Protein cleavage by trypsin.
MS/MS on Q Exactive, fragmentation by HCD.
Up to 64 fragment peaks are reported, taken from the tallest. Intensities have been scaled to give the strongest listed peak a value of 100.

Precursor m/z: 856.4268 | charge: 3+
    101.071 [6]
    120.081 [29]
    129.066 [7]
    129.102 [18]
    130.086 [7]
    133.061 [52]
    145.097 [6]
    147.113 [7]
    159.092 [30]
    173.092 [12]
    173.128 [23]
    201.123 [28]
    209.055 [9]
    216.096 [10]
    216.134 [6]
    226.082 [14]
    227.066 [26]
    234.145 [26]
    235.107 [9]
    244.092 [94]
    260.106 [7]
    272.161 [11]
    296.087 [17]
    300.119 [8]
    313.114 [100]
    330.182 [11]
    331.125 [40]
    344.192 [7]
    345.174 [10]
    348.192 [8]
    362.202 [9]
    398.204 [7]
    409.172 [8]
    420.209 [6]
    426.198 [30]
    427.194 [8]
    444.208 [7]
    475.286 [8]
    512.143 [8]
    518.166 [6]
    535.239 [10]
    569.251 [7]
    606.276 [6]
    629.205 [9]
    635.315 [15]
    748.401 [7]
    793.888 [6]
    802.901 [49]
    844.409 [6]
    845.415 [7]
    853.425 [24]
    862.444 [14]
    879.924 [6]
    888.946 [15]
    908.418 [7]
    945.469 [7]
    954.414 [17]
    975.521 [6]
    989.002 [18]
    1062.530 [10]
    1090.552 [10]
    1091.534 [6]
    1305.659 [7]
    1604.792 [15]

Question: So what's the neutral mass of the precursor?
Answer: Subtract 1.00728 from the m/z and multiply the result by 3: 2566.259 Da.

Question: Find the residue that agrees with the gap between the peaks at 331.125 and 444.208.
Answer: Difference 113.083, in line with leucine or isoleucine (L/I) (residue mass 113.084).

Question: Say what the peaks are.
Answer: 147.113 = y1+ +K, 234.145 = y2+ +S, 362.202 = y3+ +Q, 475.286 = y4+ +L, 635.315 = y5+ +C[Carbamidomethyl], 748.401 = y6+ +L, 975.521 = y8+ +IN, 1090.552 = y9+ +D, 1604.792 = y14+, 802.901 = y14++, 888.946 = y16++ +AT, 989.002 = y18++ +SL, 1062.530 = y19++ +F, 244.092 = b2+ +DQ, 331.125 = b3+ +S, 444.208 = b4+ +L, 853.425 = b16++, 129.102 = y1-H2O+, 130.086 = y1-NH3+, 216.134 = y2-H2O+, 344.192 = y3-H2O+, 345.174 = y3-NH3+, 173.092 = y3-NH3++, 793.888 = y14-H2O++, 879.924 = y16-H2O++, 226.082 = b2-H2O+, 227.066 = b2-NH3+, 313.114 = b3-H2O+, 426.198 = b4-H2O+, 844.409 = b8-H2O+, 845.415 = b8-NH3+, 216.096 = a2+, 173.128 = internal-SL-CO, 201.123 = internal-SL, 235.107 = internal-FS, 272.161 = internal-SLA, 300.119 = internal-PSD, 330.182 = internal-SLF-H2O, 348.192 = internal-SLF, 101.071 = imm(Q), 120.081 = imm(F)

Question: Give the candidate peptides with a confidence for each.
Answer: {"DQSLFSLATPSDSKDINLC[Carbamidomethyl]LQSK": 0.99}

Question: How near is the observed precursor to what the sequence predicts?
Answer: With a calculated m/z of 856.4268, the error comes to 0.0 ppm.

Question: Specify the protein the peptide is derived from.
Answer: Pentraxin family member (CRP, B5X672), residues 70 to 92.

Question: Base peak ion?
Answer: The ion b3-H2O+ accounts for m/z 313.114: the first 3 residues (DQS), charge 1+ after loss of water.

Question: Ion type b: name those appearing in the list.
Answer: b2, b3, b4 and b16.